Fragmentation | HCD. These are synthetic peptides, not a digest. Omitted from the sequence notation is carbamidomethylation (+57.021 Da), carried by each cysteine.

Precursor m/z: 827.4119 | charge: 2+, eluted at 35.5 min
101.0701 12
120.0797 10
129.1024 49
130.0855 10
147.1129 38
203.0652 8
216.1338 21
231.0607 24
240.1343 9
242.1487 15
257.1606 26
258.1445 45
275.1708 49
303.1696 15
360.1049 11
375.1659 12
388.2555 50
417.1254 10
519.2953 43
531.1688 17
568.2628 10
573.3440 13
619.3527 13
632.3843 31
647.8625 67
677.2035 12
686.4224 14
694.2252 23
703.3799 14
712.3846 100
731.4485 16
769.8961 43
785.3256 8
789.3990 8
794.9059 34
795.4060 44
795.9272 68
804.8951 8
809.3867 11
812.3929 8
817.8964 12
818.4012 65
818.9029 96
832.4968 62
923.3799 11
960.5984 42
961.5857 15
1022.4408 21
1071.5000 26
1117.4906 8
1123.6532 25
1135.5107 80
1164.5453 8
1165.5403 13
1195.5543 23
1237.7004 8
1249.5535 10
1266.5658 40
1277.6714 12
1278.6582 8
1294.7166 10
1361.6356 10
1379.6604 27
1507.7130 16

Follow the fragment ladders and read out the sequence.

The precursor has m/z 827.4119 and charge 2+, which gives a neutral mass of 1652.809 Da.

The y-ion series, read from the C-terminus, with a start of 19.018 (water plus a proton):
y1 147.1129: +128.0951 = K
y2 275.1708: +128.0579 = Q
y3 388.2555: +113.0847 = L/I
y4 519.2953: +131.0398 = M
y5 632.3843: +113.0890 = L/I
y6 731.4485: +99.0642 = V
y7 832.4968: +101.0483 = T
y8 960.5984: +128.1016 = K
y9 1123.6532: +163.0548 = Y
y10 1237.7004: +114.0472 = N
y11 1294.7166: +57.0162 = G
How far from the last y ion to MH+? 359.10 = a gap of unknown composition

b series read N-terminus first; origin at a proton (1.007):
b2 231.0607: +230.0534 = a gap consistent with D + D
b3 360.1049: +129.0442 = E
b4 417.1254: +57.0205 = G
b5 531.1688: +114.0434 = N
b6 694.2252: +163.0564 = Y
b8 923.3799: +229.1547 = perhaps K + T (order unknown)
b9 1022.4408: +99.0609 = V
b11 1266.5658: +244.1250 = perhaps F + P, or L/I + M (order unknown)
b12 1379.6604: +113.0946 = L/I
b13 1507.7130: +128.0526 = Q
Remainder from the last b ion to MH+ minus water: 128.09 = K

What the steps support is (230.0534 Da)EGNYKTVLMLQK; they leave the rest open. L stands for leucine or isoleucine, which have the same mass.

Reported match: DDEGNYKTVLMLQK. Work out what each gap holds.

230.0534 = DD (calculated 230.054)
The whole peptide comes to 1652.808 Da, against 1652.809 measured.

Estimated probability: 0.99
Annotated peaks: 712.38 [y12++] | 818.90 [precursor-NH3++] | 647.86 [y11++] | 818.40 [precursor-H2O++] | 832.50 [y7] | 388.26 [y3] | 275.17 [y2] | 129.10 [y1-H2O] | 258.14 [y2-NH3] | 519.30 [y4] | 769.90 [y13++] | 960.60 [y8] | 1266.57 [b11] | 147.11 [y1] | 632.38 [y5] | 1379.66 [b12] | 257.16 [y2-H2O] | 1123.65 [y9] | 231.06 [b2] | 694.23 [b6] | 1022.44 [b9] | 531.17 [b5] | 731.45 [y6] | 1507.71 [b13] | 242.15 [int. LQ] | 703.38 [y12-H2O++] | 619.35 [y10++] | 677.20 [b6-NH3] | 101.07 [immonium Q] | 360.10 [b3] | 923.38 [b8] | 1294.72 [y11] | 417.13 [b4] | 1249.55 [b11-NH3] | 568.26 [b10++] | 130.09 [y1-NH3] | 1361.64 [b12-H2O] | 1237.70 [y10] | 203.07 [a2]